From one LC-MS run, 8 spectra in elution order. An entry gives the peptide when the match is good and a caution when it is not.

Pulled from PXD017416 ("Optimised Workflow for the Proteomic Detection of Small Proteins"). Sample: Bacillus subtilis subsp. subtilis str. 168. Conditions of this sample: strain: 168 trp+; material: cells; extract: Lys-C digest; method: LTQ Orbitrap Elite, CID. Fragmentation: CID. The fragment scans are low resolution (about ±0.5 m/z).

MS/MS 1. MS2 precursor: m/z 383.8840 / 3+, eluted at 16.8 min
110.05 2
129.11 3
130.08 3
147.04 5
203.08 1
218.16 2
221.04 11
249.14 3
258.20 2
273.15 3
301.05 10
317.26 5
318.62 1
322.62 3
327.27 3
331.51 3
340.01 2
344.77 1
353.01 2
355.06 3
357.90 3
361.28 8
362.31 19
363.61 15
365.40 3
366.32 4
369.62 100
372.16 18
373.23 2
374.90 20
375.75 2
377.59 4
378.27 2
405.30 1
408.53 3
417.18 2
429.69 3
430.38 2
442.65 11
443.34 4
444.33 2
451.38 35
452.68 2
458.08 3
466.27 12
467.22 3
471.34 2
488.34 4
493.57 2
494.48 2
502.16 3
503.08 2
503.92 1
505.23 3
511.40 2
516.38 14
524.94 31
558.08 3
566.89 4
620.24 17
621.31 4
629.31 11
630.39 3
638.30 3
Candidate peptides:
#1 TFRAGEK(carb)VAK: 0.90
Formula: C50H84N16O15
Precursor error: -0.0 ppm
Bonds covered: 5 of 9
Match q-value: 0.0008
Fragment assignments: y1+ 147.04, y3+ 317.26, y4+ 488.34, y8++ 451.38, y9++ 524.94, b2+ 249.14, a2+ 221.04

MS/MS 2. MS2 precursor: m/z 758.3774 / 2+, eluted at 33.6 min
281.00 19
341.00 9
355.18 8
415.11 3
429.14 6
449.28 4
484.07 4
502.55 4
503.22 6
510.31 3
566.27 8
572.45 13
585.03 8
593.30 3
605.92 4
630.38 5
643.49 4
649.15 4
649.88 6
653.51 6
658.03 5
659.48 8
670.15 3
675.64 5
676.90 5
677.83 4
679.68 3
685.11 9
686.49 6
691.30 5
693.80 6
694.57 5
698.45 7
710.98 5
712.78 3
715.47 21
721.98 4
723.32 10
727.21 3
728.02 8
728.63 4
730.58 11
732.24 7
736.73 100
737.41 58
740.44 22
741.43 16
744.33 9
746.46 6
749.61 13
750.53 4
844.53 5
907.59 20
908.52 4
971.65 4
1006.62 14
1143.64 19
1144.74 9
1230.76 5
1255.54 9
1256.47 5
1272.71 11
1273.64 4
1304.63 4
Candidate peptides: none found

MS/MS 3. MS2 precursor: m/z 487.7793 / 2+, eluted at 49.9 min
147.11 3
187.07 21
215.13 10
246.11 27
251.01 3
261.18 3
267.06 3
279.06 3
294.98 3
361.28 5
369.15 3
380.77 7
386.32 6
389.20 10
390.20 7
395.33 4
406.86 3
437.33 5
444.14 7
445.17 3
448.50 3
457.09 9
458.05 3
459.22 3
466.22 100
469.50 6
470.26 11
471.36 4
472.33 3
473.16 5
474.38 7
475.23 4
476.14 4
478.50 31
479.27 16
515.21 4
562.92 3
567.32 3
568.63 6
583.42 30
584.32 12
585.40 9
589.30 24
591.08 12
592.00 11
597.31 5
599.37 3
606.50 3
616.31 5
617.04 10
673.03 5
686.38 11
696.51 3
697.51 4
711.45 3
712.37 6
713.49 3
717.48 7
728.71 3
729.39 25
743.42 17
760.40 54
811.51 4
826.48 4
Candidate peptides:
#1 TLK(carb)DIDVK: 0.90
Formula: C42H75N11O15
Precursor error: -0.4 ppm
Bonds covered: 5 of 7
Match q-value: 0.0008
Fragment assignments: y1+ 147.11, y2+ 246.11, y3+ 361.28, y5+ 589.30, y6+ 760.40, b2+ 215.13, b3+ 386.32, b6+ 729.39, y6-NH3+ 743.42, b3-NH3+ 369.15, b5-NH3+ 597.31, b6-H2O+ 711.45, b6-NH3+ 712.37, b7-NH3+ 811.51, a2+ 187.07, precursor-H2O++ 478.50, b6-NH3+ isotope 713.49

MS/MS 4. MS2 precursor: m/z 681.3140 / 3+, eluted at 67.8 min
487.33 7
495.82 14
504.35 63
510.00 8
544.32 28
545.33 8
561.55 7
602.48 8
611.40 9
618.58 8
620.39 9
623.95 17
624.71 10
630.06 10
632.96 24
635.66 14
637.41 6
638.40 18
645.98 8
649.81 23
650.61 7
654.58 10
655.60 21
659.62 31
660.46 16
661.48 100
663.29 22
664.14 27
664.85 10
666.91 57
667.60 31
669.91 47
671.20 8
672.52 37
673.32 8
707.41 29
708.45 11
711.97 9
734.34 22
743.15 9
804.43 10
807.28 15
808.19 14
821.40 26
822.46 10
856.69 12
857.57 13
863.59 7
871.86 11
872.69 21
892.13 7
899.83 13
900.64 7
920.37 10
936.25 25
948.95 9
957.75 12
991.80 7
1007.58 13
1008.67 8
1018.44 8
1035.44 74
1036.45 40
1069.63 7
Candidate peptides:
#1 (carb)-ERYQNWDWNYGRSPK: 0.75
Fragment assignments: y4+ 487.33, y5+ 544.32, y6+ 707.41, y7+ 821.40, y8+ 1007.58, y8++ 504.35, y11++ 711.97, y13++ 857.57, b4+ 620.39, b5+ 734.34, b6+ 920.37, b7+ 1035.44, b8++ 611.40, b13++ 899.83, y7-NH3+ 804.43, y10-H2O++ 645.98, y5+ isotope 545.33, y6+ isotope 708.45, y7+ isotope 822.46, y8+ isotope 1008.67, b7+ isotope 1036.45

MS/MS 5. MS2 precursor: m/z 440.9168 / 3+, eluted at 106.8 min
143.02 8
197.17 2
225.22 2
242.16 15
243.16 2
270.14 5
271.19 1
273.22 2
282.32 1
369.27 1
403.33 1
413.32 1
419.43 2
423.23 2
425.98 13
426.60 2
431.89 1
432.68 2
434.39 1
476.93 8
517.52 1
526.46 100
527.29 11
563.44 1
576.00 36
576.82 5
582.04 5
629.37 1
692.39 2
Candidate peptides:
#1 (cam)-IVVFIEEMRK: 0.85
Formula: C60H101N15O16S
Precursor error: +1.1 ppm
Bonds covered: 3 of 9
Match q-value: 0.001
Fragment assignments: y7++ 476.93, y8++ 526.46, y9++ 576.00, b2+ 270.14, a1+ 143.02, a2+ 242.16

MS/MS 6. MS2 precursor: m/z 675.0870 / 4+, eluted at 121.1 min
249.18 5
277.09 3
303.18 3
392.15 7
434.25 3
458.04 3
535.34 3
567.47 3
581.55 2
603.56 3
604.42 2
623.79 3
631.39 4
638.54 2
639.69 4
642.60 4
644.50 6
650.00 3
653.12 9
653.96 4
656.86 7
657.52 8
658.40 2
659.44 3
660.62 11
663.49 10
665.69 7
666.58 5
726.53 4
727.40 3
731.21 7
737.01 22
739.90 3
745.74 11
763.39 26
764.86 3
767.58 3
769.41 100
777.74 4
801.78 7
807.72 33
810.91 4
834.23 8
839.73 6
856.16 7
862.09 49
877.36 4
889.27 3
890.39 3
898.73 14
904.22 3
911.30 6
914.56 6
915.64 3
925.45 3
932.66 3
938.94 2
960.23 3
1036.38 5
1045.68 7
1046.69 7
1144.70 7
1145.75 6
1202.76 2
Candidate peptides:
#1 IYDPHTYEGMEDLVQAFVERRK at M+1: 0.98
Formula: C120H182N32O37S
Bonds covered: 9 of 21
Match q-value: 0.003
Fragment assignments: y2+ 303.18, y6+ 834.23, y12++ 745.74, y13++ 810.91, y16+++ 657.52, y19+++ 769.41, y20+++ 807.72, y21+++ 862.09, b2+ 277.09, b3+ 392.15, b12++ 726.53, a2+ 249.18, y18+++ or y12-NH3++ 737.01, y19-H2O+++ or y19-NH3+++ 763.39

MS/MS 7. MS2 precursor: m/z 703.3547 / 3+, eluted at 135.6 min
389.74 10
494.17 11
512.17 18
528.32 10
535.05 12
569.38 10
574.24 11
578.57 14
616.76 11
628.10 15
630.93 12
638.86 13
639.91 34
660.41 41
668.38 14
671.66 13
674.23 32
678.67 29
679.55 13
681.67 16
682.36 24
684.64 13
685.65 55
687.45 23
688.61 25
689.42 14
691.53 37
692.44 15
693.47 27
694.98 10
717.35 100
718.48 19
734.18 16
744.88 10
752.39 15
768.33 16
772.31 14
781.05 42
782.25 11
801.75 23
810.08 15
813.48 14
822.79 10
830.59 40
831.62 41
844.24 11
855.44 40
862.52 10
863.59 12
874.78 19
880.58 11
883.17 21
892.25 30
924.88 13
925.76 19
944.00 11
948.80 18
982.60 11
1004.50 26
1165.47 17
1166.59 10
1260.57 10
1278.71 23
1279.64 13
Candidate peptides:
#1 EETSTGFQLGDLIGDK(carb)LNK: 0.90
Formula: C90H146N24O34
Precursor error: -0.5 ppm
Bonds covered: 8 of 18
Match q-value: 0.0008
Fragment assignments: y5+ 660.41, y6+ 717.35, y7+ 830.59, y14++ 781.05, y15++ 831.62, y17++ 925.76, b8+ 880.58, b11+ 1165.47, b12+ 1278.71, b12++ 639.91, y7-NH3+ 813.48, b7+ or y13++ 752.39, y6+ isotope 718.48, b11+ isotope 1166.59, b12+ isotope 1279.64

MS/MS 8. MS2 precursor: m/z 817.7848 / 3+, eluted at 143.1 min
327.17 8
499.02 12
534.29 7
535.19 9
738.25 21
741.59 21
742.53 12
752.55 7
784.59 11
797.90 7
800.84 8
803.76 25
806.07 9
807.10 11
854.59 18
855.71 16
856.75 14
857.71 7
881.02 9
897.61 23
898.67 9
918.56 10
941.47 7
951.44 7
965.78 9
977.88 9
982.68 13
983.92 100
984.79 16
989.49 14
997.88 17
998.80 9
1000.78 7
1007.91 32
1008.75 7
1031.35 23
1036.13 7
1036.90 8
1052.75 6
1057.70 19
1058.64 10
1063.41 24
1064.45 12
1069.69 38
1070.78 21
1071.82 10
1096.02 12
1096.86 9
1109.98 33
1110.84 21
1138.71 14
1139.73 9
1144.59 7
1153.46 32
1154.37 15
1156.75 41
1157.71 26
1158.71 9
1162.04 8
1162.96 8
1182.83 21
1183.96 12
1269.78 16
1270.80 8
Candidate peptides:
#1 (carb)-GLLMGARGNSGVILSQLFRGFSK: 0.85
Formula: C108H179N33O30S
Precursor error: +4.5 ppm
Bonds covered: 15 of 22
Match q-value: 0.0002
Fragment assignments: y6+ 741.59, y7+ 854.59, y8+ 982.68, y9+ 1069.69, y10+ 1182.83, y19++ 997.88, y20++ 1063.41, y22+++ 784.59, b10+ 1000.78, b11+ 1057.70, b12+ 1156.75, b13+ 1269.78, b19++ 1007.91, b20++ 1036.13, b21++ 1109.98, b22++ 1153.46, y9-NH3+ 1052.75, b12-H2O+ 1138.71, b11+ isotope 1058.64, y9+ isotope 1070.78, b12-H2O+ isotope 1139.73, b12+ isotope 1157.71, y10+ isotope 1183.96, b13+ isotope 1270.80